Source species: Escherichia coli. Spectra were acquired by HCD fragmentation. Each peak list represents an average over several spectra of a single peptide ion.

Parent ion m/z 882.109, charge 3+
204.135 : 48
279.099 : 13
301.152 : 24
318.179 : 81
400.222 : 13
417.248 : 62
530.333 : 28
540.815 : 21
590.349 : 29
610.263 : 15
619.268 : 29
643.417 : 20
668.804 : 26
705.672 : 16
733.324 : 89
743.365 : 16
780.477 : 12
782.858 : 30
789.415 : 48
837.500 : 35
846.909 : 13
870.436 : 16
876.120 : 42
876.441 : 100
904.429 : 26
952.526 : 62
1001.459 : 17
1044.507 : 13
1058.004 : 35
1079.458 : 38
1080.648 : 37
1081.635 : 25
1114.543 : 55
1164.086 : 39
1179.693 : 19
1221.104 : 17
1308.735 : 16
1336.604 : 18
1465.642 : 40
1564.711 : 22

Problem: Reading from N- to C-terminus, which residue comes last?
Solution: Lysine, K.

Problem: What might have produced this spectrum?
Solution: YDSTHGRFDGTVEVKDGHLIVNGK - 99%

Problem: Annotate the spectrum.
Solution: 204.135 is y2, 279.099 is b2, 301.152 is y3-NH3, 318.179 is y3, 400.222 is y4-NH3, 417.248 is y4, 530.333 is y5, 540.815 is y10^2+, 590.349 is y11^2+, 610.263 is b11-H2O^2+, 619.268 is b11^2+, 643.417 is y6, 668.804 is b12^2+, 733.324 is b13^2+, 780.477 is y7, 782.858 is b14^2+, 789.415 is y22^3+, 837.500 is y8, 846.909 is b15^2+, 876.441 is precursor-NH3^3+, 904.429 is b16^2+, 952.526 is y9, 1001.459 is b18^2+, 1058.004 is b19^2+, 1079.458 is b9, 1114.543 is b20^2+, 1164.086 is b21^2+, 1179.693 is y11, 1221.104 is b22^2+, 1308.735 is y12, 1336.604 is b12, 1465.642 is b13, 1564.711 is b14